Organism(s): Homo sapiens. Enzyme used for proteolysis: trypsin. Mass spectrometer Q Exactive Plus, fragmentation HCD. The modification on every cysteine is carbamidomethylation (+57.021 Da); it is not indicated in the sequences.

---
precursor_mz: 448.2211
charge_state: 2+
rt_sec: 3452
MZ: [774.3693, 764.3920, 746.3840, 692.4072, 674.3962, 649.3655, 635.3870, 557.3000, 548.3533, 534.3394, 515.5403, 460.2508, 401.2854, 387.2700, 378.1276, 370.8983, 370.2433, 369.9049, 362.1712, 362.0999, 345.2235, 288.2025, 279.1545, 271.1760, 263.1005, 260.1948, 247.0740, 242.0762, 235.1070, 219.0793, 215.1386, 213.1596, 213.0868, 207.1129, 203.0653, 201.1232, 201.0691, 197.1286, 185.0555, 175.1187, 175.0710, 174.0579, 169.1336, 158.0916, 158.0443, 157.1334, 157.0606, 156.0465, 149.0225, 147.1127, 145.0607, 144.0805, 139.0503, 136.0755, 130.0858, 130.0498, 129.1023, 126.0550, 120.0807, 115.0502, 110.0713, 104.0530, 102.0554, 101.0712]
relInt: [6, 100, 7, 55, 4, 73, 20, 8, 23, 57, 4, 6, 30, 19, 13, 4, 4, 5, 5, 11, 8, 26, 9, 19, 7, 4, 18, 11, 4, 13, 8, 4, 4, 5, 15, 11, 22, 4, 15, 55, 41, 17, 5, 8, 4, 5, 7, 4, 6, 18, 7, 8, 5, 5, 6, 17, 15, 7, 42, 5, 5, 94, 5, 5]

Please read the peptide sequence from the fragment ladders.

Taking the precursor at m/z 448.2211 with its charge of 2+, we get a neutral mass of 894.428 Da.

y series read C-terminus first; origin at water plus a proton (19.018):
y1 175.1187: +156.1009 = R
y2 288.2025: +113.0838 = L/I
y3 387.2700: +99.0675 = V
y4 534.3394: +147.0694 = F
y5 649.3655: +115.0261 = D
y6 764.3920: +115.0265 = D
From the end of the y ladder to the whole peptide (MH+): 131.04 = M

In the b series, reading runs from the N-terminus and begins at a proton (1.007):
b2 247.0740: +246.0667 = a gap that fits D + M (order open)
b3 362.0999: +115.0259 = D

The matched peptide reads MDDFVLR and has a calculated mass of 894.427 Da. The steps do not tell L from I, so the letters chosen there are not shown by the ladders.

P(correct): 99%
Fragment annotation:
- 104.0530: immonium M
- 120.0807: immonium F
- 158.0916: y1-NH3+
- 175.1187: y1+
- 213.1596: internal-VL
- 219.0793: a2+
- 235.1070: internal-DF-CO
- 247.0740: b2+
- 263.1005: internal-DF
- 271.1760: y2-NH3+
- 288.2025: y2+
- 362.0999: b3+
- 362.1712: internal-DFV
- 370.2433: y3-NH3+
- 378.1276: internal-DDF
- 387.2700: y3+
- 534.3394: y4+
- 649.3655: y5+
- 746.3840: y6-H2O+
- 764.3920: y6+